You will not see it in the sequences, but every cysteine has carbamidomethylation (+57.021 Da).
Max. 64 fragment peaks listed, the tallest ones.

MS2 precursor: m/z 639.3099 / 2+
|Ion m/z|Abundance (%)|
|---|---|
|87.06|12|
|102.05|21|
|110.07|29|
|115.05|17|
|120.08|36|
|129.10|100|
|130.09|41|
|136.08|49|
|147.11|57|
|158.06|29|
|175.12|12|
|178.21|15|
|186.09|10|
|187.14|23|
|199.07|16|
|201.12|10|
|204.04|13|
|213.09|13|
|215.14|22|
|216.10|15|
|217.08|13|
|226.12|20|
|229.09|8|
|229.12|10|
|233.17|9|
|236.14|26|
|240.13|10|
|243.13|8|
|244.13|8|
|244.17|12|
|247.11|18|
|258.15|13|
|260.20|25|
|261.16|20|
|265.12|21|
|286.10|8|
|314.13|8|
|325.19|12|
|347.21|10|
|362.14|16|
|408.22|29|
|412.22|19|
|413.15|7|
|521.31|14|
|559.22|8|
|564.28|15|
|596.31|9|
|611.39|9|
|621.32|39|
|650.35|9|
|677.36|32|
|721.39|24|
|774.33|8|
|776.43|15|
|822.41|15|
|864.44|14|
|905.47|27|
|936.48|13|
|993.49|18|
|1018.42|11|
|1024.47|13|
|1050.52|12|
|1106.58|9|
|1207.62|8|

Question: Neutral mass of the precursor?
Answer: The value is 1276.605 Da, the product of (m/z − 1.00728) and 2.

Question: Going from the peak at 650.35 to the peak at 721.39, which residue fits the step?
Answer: The gap comes to 71.04. The residue that fits is alanine (A), residue mass 71.04.

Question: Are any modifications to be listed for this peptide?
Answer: Yes. Modification list: acetylation on the N-terminus.

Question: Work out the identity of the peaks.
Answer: y1-H2O = 129.10, y1 = 147.11, y1-NH3 = 130.09, Imm-F = 120.08, y3 = 408.22, y6 = 721.39, Imm-E = 102.05, y2 = 261.16, y4 = 521.31, y8 = 936.48, y9 = 1050.52, Imm-N = 87.06, y5 = 650.35, y2-NH3 = 244.13

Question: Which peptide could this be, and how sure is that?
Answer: [Acetyl]-NANSQAEIFNK
Chance of being right: 99%

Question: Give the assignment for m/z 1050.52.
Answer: The ion at m/z 1050.52 is y9, corresponding to the last 9 residues (NSQAEIFNK), charge 1+.

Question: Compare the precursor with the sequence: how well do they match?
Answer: Against the calculated m/z of 639.3097, the error is +0.4 ppm.

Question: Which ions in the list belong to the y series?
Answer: y1, y2, y3, y4, y5, y6, y8 and y9.